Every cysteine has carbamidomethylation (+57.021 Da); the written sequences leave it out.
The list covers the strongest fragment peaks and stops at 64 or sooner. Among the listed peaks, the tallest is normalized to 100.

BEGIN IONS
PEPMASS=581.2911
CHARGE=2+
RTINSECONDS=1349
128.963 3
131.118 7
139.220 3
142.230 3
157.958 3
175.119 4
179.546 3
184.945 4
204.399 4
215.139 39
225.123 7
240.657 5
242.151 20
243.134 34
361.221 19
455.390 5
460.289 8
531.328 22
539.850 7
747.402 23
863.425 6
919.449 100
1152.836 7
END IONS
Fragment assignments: 175.119 -> y(1) +R; 361.221 -> y(3) +SV; 460.289 -> y(4) +V; 531.328 -> y(5) +A; 747.402 -> y(7) +SE; 919.449 -> y(9) +GD; 243.134 -> b(2) +IQ[+0.9840]; 225.123 -> b(2)-H2O; 215.139 -> a(2)
Match: IQ[+0.9840]GDSEAVSVR
Conf.: 0.80
Also possible: IQGDSEAVSVR via the M+1 peak (confidence 0.20)
A deamidated peptide is hard to tell from a heavier isotope of the unmodified one.
Taxon: Homo sapiens | Measured neutral mass: 1160.568 Da

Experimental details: Species: Homo sapiens. Dissociation method: HCD.